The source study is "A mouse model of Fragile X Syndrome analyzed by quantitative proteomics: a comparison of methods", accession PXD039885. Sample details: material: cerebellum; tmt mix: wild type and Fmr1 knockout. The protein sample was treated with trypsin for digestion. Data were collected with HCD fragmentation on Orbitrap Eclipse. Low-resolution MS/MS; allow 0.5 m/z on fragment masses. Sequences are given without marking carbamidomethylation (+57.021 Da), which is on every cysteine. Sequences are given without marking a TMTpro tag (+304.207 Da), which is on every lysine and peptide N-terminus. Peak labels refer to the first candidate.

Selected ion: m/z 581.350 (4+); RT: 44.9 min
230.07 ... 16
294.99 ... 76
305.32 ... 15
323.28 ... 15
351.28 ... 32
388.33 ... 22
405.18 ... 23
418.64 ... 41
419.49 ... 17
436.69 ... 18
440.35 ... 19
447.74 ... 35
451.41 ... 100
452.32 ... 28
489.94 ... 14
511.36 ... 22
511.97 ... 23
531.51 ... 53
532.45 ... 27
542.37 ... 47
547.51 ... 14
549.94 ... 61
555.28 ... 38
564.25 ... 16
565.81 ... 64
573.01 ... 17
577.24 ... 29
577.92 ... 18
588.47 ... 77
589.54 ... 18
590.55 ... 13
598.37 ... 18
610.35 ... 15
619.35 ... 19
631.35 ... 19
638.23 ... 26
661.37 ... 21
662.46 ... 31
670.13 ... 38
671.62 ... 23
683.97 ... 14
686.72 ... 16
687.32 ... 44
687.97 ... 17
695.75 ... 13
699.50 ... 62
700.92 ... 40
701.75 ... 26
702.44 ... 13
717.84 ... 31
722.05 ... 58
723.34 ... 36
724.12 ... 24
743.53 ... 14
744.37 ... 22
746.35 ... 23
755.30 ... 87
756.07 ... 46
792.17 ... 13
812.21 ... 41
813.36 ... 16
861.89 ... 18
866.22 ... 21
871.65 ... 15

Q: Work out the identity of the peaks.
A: y1 +K (451.41), y2 +H (588.47), y2++ (294.99), y5 +GIL (871.65), y11++ (744.37), y12+++ +H (542.37), y13+++ +A (565.81), b2 +IL (531.51), b4 +PA (699.50), b7++ +HGQ (511.36), b8++ +S (555.28), b10++ +ET (670.13), b12++ +IG (755.30), precursor-H2O++++ (577.24), y1 M+1 (452.32), y2 M+1 (589.54)

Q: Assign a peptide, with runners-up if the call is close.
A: ILPAHGQSETIGILHK
Match confidence: almost certain

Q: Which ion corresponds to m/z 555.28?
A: Peak m/z 555.28 -> b8++: the first 8 residues (ILPAHGQS), charge 2+.

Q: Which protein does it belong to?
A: GRAM domain-containing protein 2B (Gramd2b, Q6PEM6), residues 332 to 347.

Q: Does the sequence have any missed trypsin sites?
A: There are none.

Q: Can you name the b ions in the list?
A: b2, b4, b7, b8, b10 and b12.